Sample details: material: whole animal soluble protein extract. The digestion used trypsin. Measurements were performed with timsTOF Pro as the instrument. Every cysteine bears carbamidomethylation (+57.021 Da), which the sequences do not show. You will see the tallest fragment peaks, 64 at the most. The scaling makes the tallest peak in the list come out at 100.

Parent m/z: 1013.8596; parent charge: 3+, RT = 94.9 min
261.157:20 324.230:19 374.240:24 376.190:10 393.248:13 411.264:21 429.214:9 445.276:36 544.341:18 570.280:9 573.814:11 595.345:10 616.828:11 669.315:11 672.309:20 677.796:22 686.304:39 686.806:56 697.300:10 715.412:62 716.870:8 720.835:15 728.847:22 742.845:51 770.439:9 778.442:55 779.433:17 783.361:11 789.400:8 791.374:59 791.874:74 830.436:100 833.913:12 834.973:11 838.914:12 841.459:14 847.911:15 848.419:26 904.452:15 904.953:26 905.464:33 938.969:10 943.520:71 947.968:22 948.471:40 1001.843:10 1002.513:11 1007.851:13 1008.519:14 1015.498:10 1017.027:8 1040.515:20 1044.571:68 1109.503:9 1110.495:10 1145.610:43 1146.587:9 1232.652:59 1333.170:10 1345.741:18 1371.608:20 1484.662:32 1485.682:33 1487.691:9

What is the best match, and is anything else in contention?
FDIWNLNHDSELPLLSTTLDGNVALNK
Confidence: 99%

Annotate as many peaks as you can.
261.157: y2, 374.240: y3, 445.276: y4, 544.341: y5, 715.412: y7, 830.436: y8, 943.520: y9, 1044.571: y10, 1145.610: y11, 1232.652: y12, 616.828: y12++, 1345.741: y13, 778.442: y15++, 834.973: y16++, 376.190: b3, 789.400: b6, 1040.515: b8, 1371.608: b11, 686.304: b11++, 1484.662: b12, 742.845: b12++, 791.374: b13++, 847.911: b14++, 904.452: b15++, 947.968: b16++, 677.796: b11-NH3++, 838.914: b14-H2O++, 938.969: b16-H2O++, 1007.851: precursor-H2O+++, 324.230: int LPL, 411.264: int PLLS, 686.806: b11++ M+1, 791.874: b13++ M+1, 848.419: b14++ M+1, 904.953: b15++ M+1, 948.471: b16++ M+1